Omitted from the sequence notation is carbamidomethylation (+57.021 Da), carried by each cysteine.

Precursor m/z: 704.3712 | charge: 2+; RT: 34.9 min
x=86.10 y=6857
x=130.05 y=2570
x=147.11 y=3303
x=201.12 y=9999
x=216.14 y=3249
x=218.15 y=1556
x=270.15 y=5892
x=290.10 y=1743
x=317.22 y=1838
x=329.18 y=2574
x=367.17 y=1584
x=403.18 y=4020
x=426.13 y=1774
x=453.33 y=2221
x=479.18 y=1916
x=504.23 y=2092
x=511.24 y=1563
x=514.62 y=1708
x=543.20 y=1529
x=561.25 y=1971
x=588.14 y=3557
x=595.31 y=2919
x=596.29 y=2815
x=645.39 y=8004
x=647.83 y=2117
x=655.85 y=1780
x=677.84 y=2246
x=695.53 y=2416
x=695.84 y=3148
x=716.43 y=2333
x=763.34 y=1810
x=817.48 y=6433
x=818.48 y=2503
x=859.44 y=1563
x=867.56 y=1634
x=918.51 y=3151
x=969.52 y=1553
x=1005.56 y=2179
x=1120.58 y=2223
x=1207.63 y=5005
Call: LSSDSTTASQLVAK
Est. probability: 99%
Modifications: none; Formula: C58H102N16O24; Precursor error: +1.8 ppm; Cleavages seen: 11 of 13; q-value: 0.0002; Neutral mass: 1406.728 Da; Order not fixed by the main ion series: S9-L11
Labelled peaks: 147.11 y1, 218.15 y2, 317.22 y3, 645.39 y6, 716.43 y7, 817.48 y8, 918.51 y9, 1005.56 y10, 1120.58 y11, 1207.63 y12, 647.83 y13²⁺, 201.12 b2, 403.18 b4, 763.34 b8, 595.31 y12-H2O²⁺, 270.15 b3-H2O, 695.84 precursor-NH3²⁺, 290.10 int(SSD), 329.18 int(SQL), 86.10 imm. L/I

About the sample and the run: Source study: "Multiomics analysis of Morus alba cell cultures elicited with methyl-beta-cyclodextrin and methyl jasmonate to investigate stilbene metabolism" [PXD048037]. The analysed material came from Morus alba. Experimental condition: material: suspension culture cells; extract: total protein, phenol extraction, tryptic digest. For digestion, trypsin was used. Setup: 6550 iFunnel Q-TOF LC/MS, CID.